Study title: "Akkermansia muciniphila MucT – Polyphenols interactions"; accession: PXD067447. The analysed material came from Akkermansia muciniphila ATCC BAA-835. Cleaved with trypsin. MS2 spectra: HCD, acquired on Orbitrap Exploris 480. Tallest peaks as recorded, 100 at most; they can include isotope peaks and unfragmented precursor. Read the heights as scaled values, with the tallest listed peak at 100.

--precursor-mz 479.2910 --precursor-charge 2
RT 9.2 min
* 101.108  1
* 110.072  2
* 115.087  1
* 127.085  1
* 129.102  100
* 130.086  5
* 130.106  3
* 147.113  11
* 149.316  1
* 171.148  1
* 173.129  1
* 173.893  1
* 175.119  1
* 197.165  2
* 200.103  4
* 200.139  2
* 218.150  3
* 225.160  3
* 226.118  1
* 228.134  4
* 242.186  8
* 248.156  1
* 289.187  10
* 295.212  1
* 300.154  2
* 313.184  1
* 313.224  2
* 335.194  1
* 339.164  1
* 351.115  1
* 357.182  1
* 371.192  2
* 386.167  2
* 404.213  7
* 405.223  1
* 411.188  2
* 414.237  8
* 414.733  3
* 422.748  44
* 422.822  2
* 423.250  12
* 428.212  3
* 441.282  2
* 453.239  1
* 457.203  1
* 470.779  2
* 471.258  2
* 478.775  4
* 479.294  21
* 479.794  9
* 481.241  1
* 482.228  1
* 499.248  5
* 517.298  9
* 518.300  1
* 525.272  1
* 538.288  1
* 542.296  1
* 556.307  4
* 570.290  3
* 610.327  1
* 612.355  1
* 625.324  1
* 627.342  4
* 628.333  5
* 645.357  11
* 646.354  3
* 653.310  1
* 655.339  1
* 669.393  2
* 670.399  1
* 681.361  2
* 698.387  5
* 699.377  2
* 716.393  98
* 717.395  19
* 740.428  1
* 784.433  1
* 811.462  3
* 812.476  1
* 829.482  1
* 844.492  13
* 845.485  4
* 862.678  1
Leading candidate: IKAQIDAAK 99%
Modifications: none; Mass error: +2.1 ppm; Backbone bonds with an ion: 8 of 8; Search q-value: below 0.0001; Protein match: Thioredoxin domain (Amuc_0147, B2ULU7); Residues: 308-316
Explained peaks:
| m/z | ion |
|---|---|
| 147.113 | y1 |
| 218.150 | y2 |
| 289.187 | y3 |
| 404.213 | y4 |
| 517.298 | y5 |
| 645.357 | y6 |
| 716.393 | y7 |
| 844.492 | y8 |
| 422.748 | y8(2+) |
| 242.186 | b2 |
| 313.224 | b3 |
| 441.282 | b4 |
| 669.393 | b6 |
| 740.428 | b7 |
| 811.462 | b8 |
| 129.102 | y1-18 |
| 130.086 | y1-17 |
| 200.139 | y2-18 |
| 627.342 | y6-18 |
| 628.333 | y6-17 |
| 698.387 | y7-18 |
| 414.237 | y8-17(2+) |
| 225.160 | b2-17 |
| 295.212 | b3-18 |
| 470.779 | parent-17(2+) |
| 200.103 | internal-AQ |
| 300.154 | internal-IDA |
| 313.184 | internal-AQI |
| 371.192 | internal-IDAA |
| 428.212 | internal-AQID |
| 101.108 | imm. K |
| 130.106 | y1-18 13C |
| 423.250 | y8(2+) 13C |
| 518.300 | y5 13C |
| 646.354 | y6 13C |
| 670.399 | b6 13C |
| 717.395 | y7 13C |